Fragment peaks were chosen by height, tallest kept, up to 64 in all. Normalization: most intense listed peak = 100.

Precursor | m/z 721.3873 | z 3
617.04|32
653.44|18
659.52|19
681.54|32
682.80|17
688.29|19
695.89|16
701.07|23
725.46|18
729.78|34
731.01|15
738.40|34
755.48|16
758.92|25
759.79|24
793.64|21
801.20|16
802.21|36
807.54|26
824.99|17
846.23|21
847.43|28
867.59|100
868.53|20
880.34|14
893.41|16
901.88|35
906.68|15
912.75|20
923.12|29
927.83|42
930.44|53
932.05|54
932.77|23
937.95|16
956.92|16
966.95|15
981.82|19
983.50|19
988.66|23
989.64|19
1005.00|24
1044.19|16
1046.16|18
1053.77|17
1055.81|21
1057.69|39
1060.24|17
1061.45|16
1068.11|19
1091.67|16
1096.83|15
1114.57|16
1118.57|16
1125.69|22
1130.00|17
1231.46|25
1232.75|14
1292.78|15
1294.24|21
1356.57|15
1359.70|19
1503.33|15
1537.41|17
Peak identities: y9 1118.57, y10 1232.75, y10^2 617.04, y11^2 681.54, y12^2 738.40, y13^2 802.21, y15^2 932.05, y16^3 659.52, y17^2 1046.16, b6 688.29, b8 930.44, y6-NH3 725.46, y14^2 or b15^2 867.59, y16^2 or y8-NH3 988.66
Possible identities:
#1 ADLEMQIENLK(+6)EELAYLK(+6), probability 0.99
Mass error: +1.0 ppm

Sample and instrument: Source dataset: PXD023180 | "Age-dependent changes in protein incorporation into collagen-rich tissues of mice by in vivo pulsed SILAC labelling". The origin of the sample is Mus musculus. Sample conditions: treatment: pulsed SILAC heavy lysine diet. The proteins underwent trypsin digestion. MS/MS fragmentation: CID. MS2 resolution: low (0.5 m/z tolerance).